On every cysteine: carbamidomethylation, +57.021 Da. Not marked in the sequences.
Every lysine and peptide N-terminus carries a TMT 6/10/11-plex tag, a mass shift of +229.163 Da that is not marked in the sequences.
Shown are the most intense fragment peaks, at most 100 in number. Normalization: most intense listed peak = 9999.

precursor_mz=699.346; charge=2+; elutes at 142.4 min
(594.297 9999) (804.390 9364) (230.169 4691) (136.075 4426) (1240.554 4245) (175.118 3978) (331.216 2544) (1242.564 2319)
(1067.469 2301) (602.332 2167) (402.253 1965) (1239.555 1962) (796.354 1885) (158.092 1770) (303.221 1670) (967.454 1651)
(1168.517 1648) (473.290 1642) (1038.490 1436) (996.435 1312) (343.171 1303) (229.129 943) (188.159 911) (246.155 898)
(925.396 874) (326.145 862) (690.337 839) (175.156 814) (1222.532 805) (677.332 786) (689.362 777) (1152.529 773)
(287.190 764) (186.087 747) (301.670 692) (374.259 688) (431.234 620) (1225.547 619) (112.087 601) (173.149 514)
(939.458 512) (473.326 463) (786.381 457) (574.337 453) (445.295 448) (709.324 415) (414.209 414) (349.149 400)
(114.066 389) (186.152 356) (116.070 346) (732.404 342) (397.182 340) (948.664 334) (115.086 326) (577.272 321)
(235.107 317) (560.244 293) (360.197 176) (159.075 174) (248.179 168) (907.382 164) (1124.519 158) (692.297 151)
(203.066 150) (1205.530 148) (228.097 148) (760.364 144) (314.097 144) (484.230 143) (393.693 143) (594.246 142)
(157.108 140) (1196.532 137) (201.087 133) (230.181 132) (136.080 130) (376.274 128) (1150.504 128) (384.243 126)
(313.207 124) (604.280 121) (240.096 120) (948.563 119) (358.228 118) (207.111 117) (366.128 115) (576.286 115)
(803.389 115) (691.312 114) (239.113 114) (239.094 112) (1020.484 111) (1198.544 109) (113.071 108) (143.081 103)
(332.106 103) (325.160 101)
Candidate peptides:
- TAAESDYANAR | secure
Mods: only the fixed ones; Elemental formula: C55[13C]4H93N16[15N]O22; Explained intensity: 74%; Protein match: Cilia- and flagella-associated protein 100 (FAP100, A8I4E9); Location: 276-286; Organism: Chlamydomonas reinhardtii; Neutral mass: 1396.677 Da; Residues whose order the peaks leave open: none
Fragment annotation: Imm-R-NH3 112.087, int AA-CO 115.086, Imm-Y 136.075, int AA 143.081, y1-H2O 157.108, y1-NH3 158.092, y1 175.118, int AN 186.087, int AE 201.087, int SD 203.066, int YA-CO 207.111, y2-NH3 229.129, whole tag 230.169, int YA 235.107, y2 246.155, a1 303.221, int ESD-H2O 314.097, b1 331.216, int ESD 332.106, y3-NH3 343.171, int YAN 349.149, y3 360.197, int SDY 366.128, a2 374.259, b2-H2O 384.243, b2 402.253, y4-NH3 414.209, y4 431.234, a3 445.295, b3 473.290, a4 574.337, y5-NH3 577.272, y5 594.297, b4 602.332, b5 689.362, p-H2O++ 690.337, y6-H2O 691.312, y6-NH3 692.297, y6 709.324, b6-H2O 786.381, y7 796.354, b6 804.390, y8-H2O 907.382, y8 925.396, a7 939.458, b7 967.454, y9 996.435, b8-H2O 1020.484, b8 1038.490, y10 1067.469, b9 1152.529

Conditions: The biological source of the sample is Chlamydomonas reinhardtii. The sample: method: TMT 6-plex, Q Exactive Plus. Protease: trypsin. Dissociation method: HCD.